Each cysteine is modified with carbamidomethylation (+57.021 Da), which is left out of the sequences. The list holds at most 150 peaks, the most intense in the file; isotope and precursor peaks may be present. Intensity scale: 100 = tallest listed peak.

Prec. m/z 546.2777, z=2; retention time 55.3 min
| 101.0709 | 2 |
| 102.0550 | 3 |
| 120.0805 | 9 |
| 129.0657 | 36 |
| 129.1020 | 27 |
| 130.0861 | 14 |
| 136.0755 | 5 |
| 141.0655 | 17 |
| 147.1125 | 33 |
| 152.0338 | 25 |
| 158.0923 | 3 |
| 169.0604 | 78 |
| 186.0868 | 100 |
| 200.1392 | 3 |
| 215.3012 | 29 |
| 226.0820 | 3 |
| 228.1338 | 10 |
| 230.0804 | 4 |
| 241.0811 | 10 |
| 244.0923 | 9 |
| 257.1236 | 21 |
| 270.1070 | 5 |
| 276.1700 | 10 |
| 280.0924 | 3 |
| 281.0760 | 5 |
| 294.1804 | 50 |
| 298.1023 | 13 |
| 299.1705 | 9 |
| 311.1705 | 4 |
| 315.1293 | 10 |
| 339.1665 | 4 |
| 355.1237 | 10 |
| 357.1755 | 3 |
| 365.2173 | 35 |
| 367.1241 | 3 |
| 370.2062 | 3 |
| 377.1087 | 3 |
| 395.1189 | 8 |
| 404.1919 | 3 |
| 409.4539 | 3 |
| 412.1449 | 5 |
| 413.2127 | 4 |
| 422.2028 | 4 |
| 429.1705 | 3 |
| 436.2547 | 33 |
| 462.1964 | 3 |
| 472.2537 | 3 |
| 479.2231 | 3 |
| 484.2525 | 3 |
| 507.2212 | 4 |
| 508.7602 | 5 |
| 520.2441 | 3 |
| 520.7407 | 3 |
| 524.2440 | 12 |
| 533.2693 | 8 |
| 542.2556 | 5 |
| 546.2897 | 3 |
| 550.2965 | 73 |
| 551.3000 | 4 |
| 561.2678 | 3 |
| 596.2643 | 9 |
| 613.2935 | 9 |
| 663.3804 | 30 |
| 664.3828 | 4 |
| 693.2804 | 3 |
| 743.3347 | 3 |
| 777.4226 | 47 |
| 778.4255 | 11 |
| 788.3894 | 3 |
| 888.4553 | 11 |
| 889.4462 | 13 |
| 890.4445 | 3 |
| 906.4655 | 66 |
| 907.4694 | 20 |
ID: GQENINAAFK - 99%
PTMs: none
Molecular formula: C47H74N14O16
Precursor error: +0.1 ppm
Matched intensity: 78%
Measured neutral mass: 1090.541 Da
Stretches of unproven order: G1-Q2
Assigned peaks:
101.0709 → immonium Q
102.0550 → immonium E
120.0805 → immonium F
129.1020 → y1-H2O
130.0861 → y1-NH3
147.1125 → y1
158.0923 → a2
169.0604 → b2-NH3
186.0868 → b2
200.1392 → internal NI-CO
226.0820 → internal EN-H2O
228.1338 → internal NI
244.0923 → internal EN
257.1236 → internal NAA
276.1700 → y2-H2O
294.1804 → y2
298.1023 → b3-NH3
299.1705 → internal INA
315.1293 → b3
339.1665 → internal ENI-H2O
357.1755 → internal ENI
365.2173 → y3
370.2062 → internal INAA
404.1919 → internal NAAF
412.1449 → b4-NH3
413.2127 → internal NINA
429.1705 → b4
436.2547 → y4
508.7602 → y9-H2O^2
524.2440 → b5-H2O
533.2693 → y5-NH3
542.2556 → b5
550.2965 → y5
551.3000 → y5 iso1
663.3804 → y6
664.3828 → y6 iso1
777.4226 → y7
778.4255 → y7 iso1
888.4553 → y8-H2O
889.4462 → y8-NH3
890.4445 → y8-NH3 iso1
906.4655 → y8
907.4694 → y8 iso1

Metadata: Organism(s): Nautilia sp. PV-1. Recorded for this sample: strain: PV-1; material: cells; genome: NZ_CP026530. The protease used was trypsin. Spectra from Q Exactive HF.